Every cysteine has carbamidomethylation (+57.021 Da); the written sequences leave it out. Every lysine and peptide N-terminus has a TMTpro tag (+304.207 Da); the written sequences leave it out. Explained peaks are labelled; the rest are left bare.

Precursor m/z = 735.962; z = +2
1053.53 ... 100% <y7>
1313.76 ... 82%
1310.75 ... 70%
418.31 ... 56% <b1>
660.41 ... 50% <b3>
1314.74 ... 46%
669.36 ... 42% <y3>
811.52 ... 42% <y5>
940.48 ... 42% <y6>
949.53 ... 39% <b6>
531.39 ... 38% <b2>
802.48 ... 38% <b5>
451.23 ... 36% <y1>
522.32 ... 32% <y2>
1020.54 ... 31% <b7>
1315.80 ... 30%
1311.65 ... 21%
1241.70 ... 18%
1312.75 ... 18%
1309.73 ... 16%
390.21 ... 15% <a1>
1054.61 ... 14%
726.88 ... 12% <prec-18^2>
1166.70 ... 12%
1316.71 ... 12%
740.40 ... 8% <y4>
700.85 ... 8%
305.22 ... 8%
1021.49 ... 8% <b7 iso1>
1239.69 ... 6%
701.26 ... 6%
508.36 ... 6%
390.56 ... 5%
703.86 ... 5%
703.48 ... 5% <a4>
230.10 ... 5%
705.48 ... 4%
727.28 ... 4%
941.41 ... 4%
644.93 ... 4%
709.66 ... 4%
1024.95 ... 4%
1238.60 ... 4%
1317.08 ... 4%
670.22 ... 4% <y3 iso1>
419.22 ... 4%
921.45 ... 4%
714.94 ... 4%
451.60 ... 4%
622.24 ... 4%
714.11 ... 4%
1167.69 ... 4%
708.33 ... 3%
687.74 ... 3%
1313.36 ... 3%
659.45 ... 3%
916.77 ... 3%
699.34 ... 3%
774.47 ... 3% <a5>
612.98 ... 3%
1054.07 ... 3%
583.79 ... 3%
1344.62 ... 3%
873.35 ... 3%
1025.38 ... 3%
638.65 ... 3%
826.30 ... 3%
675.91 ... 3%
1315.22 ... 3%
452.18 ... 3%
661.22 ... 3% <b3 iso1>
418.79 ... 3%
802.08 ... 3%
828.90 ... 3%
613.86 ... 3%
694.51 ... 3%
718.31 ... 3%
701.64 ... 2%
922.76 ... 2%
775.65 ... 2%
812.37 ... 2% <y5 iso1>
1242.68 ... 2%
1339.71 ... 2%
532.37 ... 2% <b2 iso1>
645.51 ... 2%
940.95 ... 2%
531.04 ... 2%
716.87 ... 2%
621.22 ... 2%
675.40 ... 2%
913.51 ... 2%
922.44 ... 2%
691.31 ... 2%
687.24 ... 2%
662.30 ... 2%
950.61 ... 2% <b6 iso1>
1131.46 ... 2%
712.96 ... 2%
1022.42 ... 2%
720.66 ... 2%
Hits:
- IIEAAFAK (0.99)
Mods: only the fixed ones; Formula: C57[13C]14H117N11[15N]4O17; Monoisotopic mass: 1469.9103 Da; Share of listed intensity explained: 52%; Bond coverage: 7 of 7; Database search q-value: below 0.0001; Observed mass: 1469.909 Da; Order not shown by the fragments: none

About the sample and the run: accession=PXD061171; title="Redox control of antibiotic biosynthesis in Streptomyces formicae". The sample material stems from Streptomyces formicae. Digestion: trypsin. Instrument: Orbitrap Eclipse (fragmentation by CID). Fragment masses are of low resolution, good to about 0.5 m/z.